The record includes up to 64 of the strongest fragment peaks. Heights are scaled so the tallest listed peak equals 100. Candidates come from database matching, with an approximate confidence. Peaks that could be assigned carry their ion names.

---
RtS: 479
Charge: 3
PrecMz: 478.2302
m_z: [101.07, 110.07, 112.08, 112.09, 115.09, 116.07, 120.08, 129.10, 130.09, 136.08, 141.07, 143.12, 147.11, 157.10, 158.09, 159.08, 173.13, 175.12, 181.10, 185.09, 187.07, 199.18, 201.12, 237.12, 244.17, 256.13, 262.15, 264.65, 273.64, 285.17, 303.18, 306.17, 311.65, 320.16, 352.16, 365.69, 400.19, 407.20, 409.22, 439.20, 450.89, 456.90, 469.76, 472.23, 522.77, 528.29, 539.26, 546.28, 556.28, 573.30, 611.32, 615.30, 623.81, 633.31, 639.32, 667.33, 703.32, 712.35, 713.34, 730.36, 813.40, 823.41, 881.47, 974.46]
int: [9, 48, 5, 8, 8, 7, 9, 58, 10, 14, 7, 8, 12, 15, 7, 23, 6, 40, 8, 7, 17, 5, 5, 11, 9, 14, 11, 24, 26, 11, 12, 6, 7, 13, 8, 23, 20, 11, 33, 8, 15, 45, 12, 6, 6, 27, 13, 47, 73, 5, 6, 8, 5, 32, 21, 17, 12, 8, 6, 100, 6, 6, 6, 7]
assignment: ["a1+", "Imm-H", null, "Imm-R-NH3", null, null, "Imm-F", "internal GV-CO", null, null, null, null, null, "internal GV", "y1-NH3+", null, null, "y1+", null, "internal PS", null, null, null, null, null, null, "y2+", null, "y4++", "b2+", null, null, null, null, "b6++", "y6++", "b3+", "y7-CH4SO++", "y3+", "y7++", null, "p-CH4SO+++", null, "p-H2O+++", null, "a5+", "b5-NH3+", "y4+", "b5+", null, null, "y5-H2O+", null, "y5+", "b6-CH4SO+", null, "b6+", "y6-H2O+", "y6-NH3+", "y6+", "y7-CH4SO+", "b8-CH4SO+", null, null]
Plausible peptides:
#1 QRN(deam)GVM(ox)PSHFSR, 0.98
Monoisotopic mass: 1431.6677 Da; Intensity explained: 71%; Bonds covered: 9 of 11; Protein's organism: Homo sapiens; Residues the ladder does not order: Q1-R2, G4-V5

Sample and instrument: Biological source: Homo sapiens. The sample: material: lung tissue, laser capture microdissected; clinical group: non-fibrotic control. Protease used: trypsin. Which instrument and fragmentation? Q Exactive HF and HCD.